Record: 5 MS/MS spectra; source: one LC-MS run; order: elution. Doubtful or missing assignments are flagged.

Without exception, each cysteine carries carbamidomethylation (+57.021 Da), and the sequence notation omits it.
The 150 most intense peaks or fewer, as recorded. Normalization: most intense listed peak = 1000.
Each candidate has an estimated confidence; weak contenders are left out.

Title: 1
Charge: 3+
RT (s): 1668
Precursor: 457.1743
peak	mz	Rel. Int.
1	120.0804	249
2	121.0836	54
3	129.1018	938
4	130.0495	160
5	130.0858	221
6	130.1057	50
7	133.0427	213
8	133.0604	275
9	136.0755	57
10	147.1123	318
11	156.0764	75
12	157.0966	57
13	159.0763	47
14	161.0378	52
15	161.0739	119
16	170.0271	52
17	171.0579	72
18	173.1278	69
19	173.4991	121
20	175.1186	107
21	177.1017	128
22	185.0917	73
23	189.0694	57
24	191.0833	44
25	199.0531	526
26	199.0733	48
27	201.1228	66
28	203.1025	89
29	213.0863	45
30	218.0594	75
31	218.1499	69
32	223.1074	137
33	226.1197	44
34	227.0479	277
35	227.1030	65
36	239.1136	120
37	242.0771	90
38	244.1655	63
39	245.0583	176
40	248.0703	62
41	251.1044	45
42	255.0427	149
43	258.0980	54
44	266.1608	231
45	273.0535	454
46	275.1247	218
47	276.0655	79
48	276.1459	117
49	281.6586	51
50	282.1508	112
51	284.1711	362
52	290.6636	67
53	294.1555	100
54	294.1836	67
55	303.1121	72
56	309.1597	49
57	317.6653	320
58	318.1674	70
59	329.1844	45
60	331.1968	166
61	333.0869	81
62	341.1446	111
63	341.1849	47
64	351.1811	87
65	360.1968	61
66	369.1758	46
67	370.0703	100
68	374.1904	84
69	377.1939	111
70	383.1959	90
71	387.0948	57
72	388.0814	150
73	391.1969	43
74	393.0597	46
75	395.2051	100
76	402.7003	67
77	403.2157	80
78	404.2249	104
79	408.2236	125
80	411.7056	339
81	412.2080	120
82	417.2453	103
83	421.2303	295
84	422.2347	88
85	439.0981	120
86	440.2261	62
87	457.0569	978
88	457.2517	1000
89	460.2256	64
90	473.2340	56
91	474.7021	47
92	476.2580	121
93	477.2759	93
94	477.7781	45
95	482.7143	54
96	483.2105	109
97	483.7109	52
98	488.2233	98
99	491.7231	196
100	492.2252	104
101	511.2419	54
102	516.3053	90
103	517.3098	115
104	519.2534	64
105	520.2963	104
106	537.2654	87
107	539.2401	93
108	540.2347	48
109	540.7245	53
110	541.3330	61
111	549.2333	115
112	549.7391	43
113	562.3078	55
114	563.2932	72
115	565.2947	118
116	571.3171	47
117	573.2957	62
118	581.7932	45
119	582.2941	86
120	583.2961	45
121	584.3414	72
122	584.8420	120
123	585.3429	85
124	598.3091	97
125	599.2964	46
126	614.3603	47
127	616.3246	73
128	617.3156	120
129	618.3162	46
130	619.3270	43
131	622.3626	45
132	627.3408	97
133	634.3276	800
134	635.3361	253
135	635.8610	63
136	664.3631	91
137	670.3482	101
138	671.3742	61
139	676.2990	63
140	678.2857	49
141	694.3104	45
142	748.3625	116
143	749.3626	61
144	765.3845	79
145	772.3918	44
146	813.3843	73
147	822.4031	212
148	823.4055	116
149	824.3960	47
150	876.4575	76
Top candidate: no reliable match

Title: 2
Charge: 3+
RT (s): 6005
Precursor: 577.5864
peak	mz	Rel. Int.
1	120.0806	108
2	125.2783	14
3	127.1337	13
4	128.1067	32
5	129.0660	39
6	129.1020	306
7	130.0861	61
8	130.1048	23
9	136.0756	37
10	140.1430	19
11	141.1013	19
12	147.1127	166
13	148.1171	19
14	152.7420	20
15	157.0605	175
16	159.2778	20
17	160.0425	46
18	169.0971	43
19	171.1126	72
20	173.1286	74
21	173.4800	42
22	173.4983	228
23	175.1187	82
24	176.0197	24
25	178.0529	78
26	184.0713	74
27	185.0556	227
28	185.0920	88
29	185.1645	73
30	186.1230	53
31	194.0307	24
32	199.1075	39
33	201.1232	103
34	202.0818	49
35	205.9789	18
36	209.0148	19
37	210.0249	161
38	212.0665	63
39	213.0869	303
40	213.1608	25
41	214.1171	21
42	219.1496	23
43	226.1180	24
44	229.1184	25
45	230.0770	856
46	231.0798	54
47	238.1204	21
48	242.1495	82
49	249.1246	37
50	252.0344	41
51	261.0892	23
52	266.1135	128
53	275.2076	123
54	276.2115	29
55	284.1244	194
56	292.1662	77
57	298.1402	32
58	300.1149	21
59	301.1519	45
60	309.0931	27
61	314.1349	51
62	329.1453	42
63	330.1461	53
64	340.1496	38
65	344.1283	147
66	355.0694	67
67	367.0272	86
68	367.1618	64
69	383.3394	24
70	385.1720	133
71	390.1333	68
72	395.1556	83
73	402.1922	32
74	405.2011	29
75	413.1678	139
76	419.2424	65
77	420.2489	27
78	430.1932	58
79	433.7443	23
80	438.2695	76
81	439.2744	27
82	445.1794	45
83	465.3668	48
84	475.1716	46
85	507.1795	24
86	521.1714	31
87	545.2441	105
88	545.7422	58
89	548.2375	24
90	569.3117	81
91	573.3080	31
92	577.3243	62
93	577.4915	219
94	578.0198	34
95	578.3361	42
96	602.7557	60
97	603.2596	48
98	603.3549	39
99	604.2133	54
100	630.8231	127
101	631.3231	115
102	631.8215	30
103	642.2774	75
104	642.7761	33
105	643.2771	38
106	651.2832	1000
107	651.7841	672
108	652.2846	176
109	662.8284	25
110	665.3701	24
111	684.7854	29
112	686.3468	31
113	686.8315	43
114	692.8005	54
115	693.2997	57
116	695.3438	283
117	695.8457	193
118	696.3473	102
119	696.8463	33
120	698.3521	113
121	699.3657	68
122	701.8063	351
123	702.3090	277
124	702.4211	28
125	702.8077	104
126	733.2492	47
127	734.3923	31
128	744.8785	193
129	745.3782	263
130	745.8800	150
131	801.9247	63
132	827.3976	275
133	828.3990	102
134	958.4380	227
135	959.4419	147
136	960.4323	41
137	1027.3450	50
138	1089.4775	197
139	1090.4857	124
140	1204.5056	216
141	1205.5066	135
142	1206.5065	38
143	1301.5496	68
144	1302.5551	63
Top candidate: NN[Deamidated]VTPDMMEEMYKK
Confidence in the match: 70%
Other possibilities: N[Deamidated]NVTPDMMEEMYKK 30%
Protein match: Large ribosomal subunit protein uL18 (Rpl5, P47962); Location: 229-242
Explained peaks (top candidate):
651.2832: y10(2+)
230.0770: b2
651.7841: y10(2+) 13C
701.8063: y11(2+)
129.1020: y1-H2O
213.0869: internal-PD
702.3090: y11(2+) 13C
827.3976: y6
958.4380: y7
1204.5056: y9
1089.4775: y8
652.2846: y10(2+) 13C2
147.1127: y1
959.4419: y7 13C
344.1283: internal-PDM
413.1678: b4-NH3
1205.5066: y9 13C
1090.4857: y8 13C
275.2076: y2
698.3521: y5
545.2441: y8(2+)
702.8077: y11(2+) 13C2
201.1232: internal-VT
828.3990: y6 13C
185.0920: internal-PD-CO
569.3117: y4
292.1662: internal-YK
438.2695: y3
642.2774: b6
173.1286: internal-VT-CO
171.1126: internal-TP-CO
1301.5496: y10
390.1333: internal-MEE
212.0665: b2-H2O
1302.5551: y10 13C
130.0861: y1-NH3
602.7557: y9(2+)
545.7422: y8(2+) 13C
430.1932: b4
693.2997: y11-NH3(2+)
604.2133: internal-PDMME
231.0798: b2 13C
692.8005: y11-H2O(2+)
314.1349: internal-TPD
202.0818: a2
603.2596: y9(2+) 13C
733.2492: internal-PDMMEE
475.1716: internal-PDMM
301.1519: a3
329.1453: b3
199.1075: internal-TP
1206.5065: y9 13C2
643.2771: b6 13C
136.0756: imm(Y)
521.1714: internal-MMEE
405.2011: y6-H2O(2+)
276.2115: y2 13C
439.2744: y3 13C
130.1048: y1-H2O 13C
261.0892: internal-ME
148.1171: y1 13C

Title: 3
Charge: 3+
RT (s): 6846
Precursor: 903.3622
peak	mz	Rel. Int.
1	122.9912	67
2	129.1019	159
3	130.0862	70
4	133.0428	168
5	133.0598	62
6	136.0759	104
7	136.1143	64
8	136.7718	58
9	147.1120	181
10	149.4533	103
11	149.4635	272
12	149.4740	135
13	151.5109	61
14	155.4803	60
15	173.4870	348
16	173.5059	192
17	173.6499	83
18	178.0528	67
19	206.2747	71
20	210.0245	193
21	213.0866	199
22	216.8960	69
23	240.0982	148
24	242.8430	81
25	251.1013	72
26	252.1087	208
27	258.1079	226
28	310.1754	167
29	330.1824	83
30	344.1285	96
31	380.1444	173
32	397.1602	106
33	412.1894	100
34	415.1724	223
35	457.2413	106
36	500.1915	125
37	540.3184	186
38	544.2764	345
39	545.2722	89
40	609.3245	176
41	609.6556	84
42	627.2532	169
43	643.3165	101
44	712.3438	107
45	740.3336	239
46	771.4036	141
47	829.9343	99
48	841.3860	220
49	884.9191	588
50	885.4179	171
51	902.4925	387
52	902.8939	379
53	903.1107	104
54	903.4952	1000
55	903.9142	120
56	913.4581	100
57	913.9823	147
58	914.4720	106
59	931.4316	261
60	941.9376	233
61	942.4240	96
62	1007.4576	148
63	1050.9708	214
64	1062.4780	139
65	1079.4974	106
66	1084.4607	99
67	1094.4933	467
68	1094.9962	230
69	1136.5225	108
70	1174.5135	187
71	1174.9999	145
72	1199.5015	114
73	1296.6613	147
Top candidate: HNYPDLTDQDCN[Deamidated]GDMCNLSFYK
Confidence in the match: 90%
Other possibilities: none found
Protein match: Opioid growth factor receptor (Ogfr, Q99PG2); Location: 67-88
Explained peaks:
544.2764: y4
931.4316: y7
740.3336: b6
415.1724: b3
841.3860: b7
252.1087: b2
147.1120: y1
627.2532: b5
133.0428: imm(C(cam))
310.1754: y2
129.1019: y1-H2O
771.4036: y6
1062.4780: y8
1199.5015: b10
712.3438: a6
397.1602: b3-H2O
457.2413: y3
136.0759: imm(Y)
412.1894: b7-H2O(2+)
1084.4607: b9
130.0862: y1-NH3

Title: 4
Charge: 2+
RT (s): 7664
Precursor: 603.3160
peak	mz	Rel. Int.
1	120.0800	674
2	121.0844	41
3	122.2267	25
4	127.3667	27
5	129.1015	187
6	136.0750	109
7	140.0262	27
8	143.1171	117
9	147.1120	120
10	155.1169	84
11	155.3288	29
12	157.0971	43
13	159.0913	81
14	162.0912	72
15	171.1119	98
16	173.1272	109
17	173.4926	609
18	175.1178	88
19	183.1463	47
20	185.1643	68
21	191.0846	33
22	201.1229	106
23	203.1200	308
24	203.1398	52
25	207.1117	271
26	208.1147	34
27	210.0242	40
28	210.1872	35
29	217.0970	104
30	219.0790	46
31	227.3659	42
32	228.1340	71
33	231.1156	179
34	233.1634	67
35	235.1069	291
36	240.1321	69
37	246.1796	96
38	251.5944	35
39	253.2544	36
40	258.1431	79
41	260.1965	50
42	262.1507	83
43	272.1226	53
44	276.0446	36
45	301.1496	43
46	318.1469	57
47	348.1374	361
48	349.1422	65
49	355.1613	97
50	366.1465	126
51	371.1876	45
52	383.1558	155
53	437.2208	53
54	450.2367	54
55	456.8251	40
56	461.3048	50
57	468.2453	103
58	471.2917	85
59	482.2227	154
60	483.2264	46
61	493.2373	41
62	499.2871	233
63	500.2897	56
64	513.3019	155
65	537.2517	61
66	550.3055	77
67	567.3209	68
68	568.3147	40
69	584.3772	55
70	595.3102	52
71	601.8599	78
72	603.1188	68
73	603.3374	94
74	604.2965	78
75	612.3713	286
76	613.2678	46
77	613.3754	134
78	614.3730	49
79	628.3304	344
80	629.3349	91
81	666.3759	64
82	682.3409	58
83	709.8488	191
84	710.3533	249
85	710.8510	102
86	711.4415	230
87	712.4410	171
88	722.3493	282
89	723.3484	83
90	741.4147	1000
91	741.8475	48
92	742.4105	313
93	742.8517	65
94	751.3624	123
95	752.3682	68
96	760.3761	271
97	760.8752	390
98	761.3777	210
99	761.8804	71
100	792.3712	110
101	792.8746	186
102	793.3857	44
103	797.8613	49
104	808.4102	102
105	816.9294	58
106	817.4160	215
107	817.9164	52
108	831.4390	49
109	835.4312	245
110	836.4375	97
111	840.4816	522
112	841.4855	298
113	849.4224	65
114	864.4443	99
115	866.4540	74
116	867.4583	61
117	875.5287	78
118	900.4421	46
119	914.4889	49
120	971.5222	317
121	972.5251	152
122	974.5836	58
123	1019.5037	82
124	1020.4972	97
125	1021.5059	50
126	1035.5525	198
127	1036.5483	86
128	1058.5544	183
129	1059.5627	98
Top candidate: FSMVIDN[Ammonia-loss]GIVK
Confidence in the match: 70%
Other possibilities: other 30%
Explained peaks:
741.4147: y7
120.0800: imm(F)
840.4816: y8
348.1374: b3-H2O
628.3304: y6
971.5222: y9
841.4855: y8 13C
235.1069: b2
207.1117: a2
129.1015: y1-H2O
1058.5544: y10
383.1558: internal-IDN[Ammonia-loss]G
513.3019: y5
972.5251: y9 13C
366.1465: b3
147.1120: y1
217.0970: b2-H2O
1059.5627: y10 13C
246.1796: y2
629.3349: y6 13C
349.1422: b3-H2O 13C
318.1469: internal-SMV
121.0844: imm(F) 13C
208.1147: a2 13C

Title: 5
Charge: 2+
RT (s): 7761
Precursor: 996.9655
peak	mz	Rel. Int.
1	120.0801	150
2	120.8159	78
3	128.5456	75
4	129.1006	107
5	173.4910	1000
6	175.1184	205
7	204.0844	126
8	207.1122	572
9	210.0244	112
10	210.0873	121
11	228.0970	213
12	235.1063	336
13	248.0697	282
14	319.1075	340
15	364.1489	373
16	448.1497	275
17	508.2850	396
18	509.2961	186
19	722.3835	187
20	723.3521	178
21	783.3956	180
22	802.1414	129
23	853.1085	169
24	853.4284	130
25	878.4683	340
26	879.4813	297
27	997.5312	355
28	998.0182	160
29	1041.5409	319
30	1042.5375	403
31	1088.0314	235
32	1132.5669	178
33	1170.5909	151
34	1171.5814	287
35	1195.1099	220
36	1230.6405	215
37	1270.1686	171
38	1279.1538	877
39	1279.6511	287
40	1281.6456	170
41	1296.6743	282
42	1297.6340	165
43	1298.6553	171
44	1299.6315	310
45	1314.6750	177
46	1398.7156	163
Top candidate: SCAEFVQEYGVVDGIYR picked at isotope +1
Confidence in the match: 99%
Other possibilities: none found
Protein match: Rho GTPase-activating protein 30 (Arhgap30, Q640N3); Location: 39-55
Explained peaks:
1042.5375: y9 13C
508.2850: y4
319.1075: b3
878.4683: y8
1041.5409: y9
248.0697: b2
448.1497: b4
175.1184: y1
722.3835: y6
1298.6553: y11
1170.5909: y10
120.0801: imm(F)

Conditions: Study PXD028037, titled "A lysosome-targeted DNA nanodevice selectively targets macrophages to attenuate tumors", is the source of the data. Sample: Mus musculus. Proteins were proteolysed with trypsin. Note that the data were acquired on Orbitrap Fusion Lumos with HCD fragmentation.